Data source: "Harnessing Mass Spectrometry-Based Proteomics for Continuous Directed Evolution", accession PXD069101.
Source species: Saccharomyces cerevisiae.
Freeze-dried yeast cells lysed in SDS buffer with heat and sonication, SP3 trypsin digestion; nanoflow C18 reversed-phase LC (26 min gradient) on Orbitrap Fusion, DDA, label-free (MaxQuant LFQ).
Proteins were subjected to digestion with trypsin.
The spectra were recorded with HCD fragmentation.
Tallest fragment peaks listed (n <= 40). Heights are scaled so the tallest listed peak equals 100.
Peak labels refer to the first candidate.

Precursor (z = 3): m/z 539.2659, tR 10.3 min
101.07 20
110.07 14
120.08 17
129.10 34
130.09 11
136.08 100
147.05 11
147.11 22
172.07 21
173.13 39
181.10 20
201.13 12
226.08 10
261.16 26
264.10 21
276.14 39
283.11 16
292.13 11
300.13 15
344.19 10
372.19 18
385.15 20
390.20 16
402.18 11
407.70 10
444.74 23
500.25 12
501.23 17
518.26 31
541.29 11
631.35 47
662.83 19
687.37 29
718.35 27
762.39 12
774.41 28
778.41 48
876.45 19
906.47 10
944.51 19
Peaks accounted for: 147.11 (y1 +K), 687.37 (y6), 344.19 (y6²⁺), 774.41 (y7 +S), 944.51 (y9 +GI), 541.29 (y10²⁺ +H), 662.83 (y12²⁺ +DQ), 292.13 (b2 +YQ), 129.10 (y1-H2O), 130.09 (y1-NH3), 718.35 (y13-NH3²⁺), 101.07 (immonium Q), 110.07 (immonium H), 136.08 (immonium Y)
Proposed peptide: YQDQHGISPSDQIK [0.90]
Monoisotopic mass: 1614.7638 Da
Mass error: +7.5 ppm
Matched intensity: 40%
Bond coverage: 6 of 13
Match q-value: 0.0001
Source protein: Adenosylmethionine-8-amino-7-oxononanoate aminotransferase (BIO3, P50277)
Position in protein: 291-304
Protein's organism: Saccharomyces cerevisiae
Order taken from the database: Y1-Q2, D3-Q4, G6-I7, P9-I13